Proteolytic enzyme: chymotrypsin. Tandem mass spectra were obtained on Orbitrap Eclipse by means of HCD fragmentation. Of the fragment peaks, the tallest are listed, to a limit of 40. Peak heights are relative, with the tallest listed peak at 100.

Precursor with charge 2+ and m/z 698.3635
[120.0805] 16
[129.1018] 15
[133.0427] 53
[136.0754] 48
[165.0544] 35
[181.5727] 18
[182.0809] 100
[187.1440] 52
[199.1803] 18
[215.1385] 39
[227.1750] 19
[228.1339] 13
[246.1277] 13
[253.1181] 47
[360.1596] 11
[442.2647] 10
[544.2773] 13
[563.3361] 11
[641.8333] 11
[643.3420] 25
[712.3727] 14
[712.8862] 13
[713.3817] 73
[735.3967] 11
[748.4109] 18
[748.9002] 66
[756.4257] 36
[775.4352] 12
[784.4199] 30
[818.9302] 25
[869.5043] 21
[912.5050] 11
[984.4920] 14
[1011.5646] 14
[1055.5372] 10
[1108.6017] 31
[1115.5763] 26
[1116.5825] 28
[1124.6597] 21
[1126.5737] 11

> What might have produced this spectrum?
* DKGSGVVIIMDVY	high

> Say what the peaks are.
  136.0754 immonium Y
  182.0809 y1
  360.1596 IMD internal
  544.2773 b6
  643.3420 b7
  756.4257 b8
  869.5043 b9
  1115.5763 b11
  1116.5825 b11 13C

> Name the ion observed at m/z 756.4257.
m/z 756.4257 is identified as b8, representing the first 8 residues (DKGSGVVI), charge 1+.

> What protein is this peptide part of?
Peroxisomal multifunctional enzyme type 2 (HSD17B4, P51659), residues 434 to 446.